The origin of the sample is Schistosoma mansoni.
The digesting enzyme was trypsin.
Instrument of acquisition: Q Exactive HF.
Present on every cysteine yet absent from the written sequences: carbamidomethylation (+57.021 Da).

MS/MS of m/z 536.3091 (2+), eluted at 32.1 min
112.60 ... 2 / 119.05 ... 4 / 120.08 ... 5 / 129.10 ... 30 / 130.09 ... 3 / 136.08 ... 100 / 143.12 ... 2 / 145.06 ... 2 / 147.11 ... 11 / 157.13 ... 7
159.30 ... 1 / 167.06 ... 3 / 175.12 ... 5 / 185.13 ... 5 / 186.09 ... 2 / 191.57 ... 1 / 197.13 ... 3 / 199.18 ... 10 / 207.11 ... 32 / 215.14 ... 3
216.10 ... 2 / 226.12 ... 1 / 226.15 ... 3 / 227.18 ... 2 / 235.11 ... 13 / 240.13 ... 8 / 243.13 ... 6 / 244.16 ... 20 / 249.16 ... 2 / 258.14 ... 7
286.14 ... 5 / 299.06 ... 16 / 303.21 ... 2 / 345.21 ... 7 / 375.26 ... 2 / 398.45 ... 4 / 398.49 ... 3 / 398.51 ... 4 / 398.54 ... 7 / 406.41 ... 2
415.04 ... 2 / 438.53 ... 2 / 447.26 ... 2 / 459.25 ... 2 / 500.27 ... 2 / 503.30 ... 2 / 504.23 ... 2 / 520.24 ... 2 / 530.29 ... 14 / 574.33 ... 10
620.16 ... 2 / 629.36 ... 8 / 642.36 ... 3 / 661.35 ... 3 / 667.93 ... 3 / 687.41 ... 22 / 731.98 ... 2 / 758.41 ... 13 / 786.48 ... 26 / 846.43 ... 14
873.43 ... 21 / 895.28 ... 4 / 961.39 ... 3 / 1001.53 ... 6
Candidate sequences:
  DGIVLAAEKR, 99%
Chemical formula: C46H82N14O15 | Mass error: -4.4 ppm | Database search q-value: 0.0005 | Source protein: Proteasome subunit alpha type (G4M183) | Location: 41-50 | Residues the ladder does not order: D1-I3, A7-E8
Peak labels: y1+ at 175.12, y2+ at 303.21, y4+ at 503.30, y5+ at 574.33, y6+ at 687.41, y7+ at 786.48, b3+ at 286.14, a2+ at 145.06, a3+ at 258.14
Probably co-isolated: YALEEKDEVANTPK (3+), giving y1+ at 147.11, b2+ at 235.11, y2+ at 244.16, y3+ at 345.21, y4+ at 459.25, y5+ at 530.29, y6+ at 629.36, y7+ at 758.41, y8+ at 873.43, y9+ at 1001.53